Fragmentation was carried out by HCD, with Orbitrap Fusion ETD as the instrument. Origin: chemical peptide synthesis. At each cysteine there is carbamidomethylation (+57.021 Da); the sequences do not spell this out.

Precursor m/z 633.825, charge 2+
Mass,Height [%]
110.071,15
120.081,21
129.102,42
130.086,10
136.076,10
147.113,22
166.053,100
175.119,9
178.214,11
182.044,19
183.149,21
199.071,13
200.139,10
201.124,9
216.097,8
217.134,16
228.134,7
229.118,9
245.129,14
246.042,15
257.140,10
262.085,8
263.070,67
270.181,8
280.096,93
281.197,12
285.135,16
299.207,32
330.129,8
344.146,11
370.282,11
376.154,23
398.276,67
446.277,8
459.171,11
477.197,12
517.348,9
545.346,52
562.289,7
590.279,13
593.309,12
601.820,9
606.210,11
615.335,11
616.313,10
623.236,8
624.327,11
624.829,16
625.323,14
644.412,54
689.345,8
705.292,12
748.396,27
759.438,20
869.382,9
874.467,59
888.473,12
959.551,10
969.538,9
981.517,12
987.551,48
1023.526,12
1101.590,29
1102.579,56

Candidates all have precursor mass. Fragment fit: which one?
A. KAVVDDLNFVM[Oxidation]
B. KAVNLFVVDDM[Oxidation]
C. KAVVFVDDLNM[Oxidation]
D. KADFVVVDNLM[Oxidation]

Option: C; peptide: KAVVFVDDLNM[Oxidation].

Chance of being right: 0.99
Marked peaks:
mz,ion
120.081,imm(F)
166.053,y1
200.139,b2
201.124,internal-DL-CO
216.097,y2-CH4SO
228.134,internal-LN
229.118,internal-DL
262.085,y2-H2O
263.070,y2-NH3
270.181,internal-AVV
280.096,y2
281.197,b3-H2O
299.207,b3
330.129,internal-VDD
344.146,internal-DDL
370.282,a4
376.154,y3-NH3
398.276,b4
477.197,internal-FVDD
517.348,a5
545.346,b5
601.820,prec-CH4SO²⁺
606.210,y5-NH3
623.236,y5
644.412,b6
759.438,b7
874.467,b8
959.551,a9
969.538,b9-H2O
987.551,b9
1101.590,b10